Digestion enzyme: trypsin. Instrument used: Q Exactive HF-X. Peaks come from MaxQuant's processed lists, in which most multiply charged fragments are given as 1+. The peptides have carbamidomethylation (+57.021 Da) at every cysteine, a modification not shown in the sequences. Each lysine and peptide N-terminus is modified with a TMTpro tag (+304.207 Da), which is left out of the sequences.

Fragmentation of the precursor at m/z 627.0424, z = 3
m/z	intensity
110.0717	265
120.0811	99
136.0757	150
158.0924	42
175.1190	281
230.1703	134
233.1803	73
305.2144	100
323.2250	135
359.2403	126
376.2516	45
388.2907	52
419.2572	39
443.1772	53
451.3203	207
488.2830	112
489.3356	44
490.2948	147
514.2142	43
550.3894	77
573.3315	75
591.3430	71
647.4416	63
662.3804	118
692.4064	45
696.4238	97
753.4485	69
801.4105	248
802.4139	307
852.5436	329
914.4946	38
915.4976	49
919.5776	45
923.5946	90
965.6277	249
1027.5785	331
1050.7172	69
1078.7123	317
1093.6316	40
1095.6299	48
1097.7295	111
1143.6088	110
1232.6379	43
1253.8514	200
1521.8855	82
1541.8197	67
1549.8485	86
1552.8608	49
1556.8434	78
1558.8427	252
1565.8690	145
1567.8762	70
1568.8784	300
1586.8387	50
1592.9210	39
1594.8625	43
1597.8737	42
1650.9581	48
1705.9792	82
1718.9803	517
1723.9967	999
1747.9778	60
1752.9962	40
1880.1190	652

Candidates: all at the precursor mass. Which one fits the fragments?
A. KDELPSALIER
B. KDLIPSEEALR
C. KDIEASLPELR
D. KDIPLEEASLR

KDLIPSEEALR, listed as B. Matching b and y ions: 3 for A, 10 for B, 5 for C and 5 for D.

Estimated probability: 0.99
Ions assigned: 158.0924 [y(1)-NH3] | 175.1190 [y(1)] | 305.2144 [tag ion] | 359.2403 [y(3)] | 443.1772 [int PSEE] | 488.2830 [y(4)] | 514.2142 [int PSEEA] | 696.4238 [b(7)(2+)] | 801.4105 [y(7)] | 852.5436 [b(2)] | 914.4946 [y(8)] | 965.6277 [b(3)] | 1027.5785 [y(9)] | 1050.7172 [a(4)] | 1078.7123 [b(4)]